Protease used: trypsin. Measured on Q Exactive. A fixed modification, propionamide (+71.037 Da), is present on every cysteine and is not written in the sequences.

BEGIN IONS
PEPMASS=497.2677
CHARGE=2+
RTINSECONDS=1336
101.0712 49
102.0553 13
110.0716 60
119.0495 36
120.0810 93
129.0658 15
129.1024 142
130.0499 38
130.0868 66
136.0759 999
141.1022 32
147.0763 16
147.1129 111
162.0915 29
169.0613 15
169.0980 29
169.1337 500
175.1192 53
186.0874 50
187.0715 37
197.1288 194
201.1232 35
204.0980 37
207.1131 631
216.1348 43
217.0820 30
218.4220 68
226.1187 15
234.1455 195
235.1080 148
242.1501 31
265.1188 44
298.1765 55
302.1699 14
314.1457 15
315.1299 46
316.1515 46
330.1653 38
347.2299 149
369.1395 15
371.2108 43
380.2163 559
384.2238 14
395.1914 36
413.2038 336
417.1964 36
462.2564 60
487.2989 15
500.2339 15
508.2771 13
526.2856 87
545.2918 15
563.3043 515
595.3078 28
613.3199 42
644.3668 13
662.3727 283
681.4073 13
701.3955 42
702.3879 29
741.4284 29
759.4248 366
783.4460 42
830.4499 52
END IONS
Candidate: YAPVTDISK
How sure: 0.99
Mods: none | Chemical formula: C45H72N10O15 | Precursor error: +3.0 ppm | Bond coverage: 7 of 8 | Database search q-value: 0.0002 | Stretches of unproven order: Y1-A2
Peak annotations:
147.11 → y1
234.15 → y2
347.23 → y3
462.26 → y4
563.30 → y5
662.37 → y6
759.42 → y7
380.22 → y7^2
235.11 → b2
129.10 → y1-H2O
130.09 → y1-NH3
216.13 → y2-H2O
545.29 → y5-H2O
644.37 → y6-H2O
371.21 → y7-H2O^2
207.11 → a2
141.10 → internal AP-CO
169.10 → internal AP
169.13 → internal PV-CO
197.13 → internal PV
201.12 → internal VT
217.08 → internal TD
298.18 → internal PVT
316.15 → internal VTD
330.17 → internal TDI
413.20 → internal PVTD
417.20 → internal TDIS
526.29 → internal PVTDI
613.32 → internal PVTDIS
136.08 → imm(Y)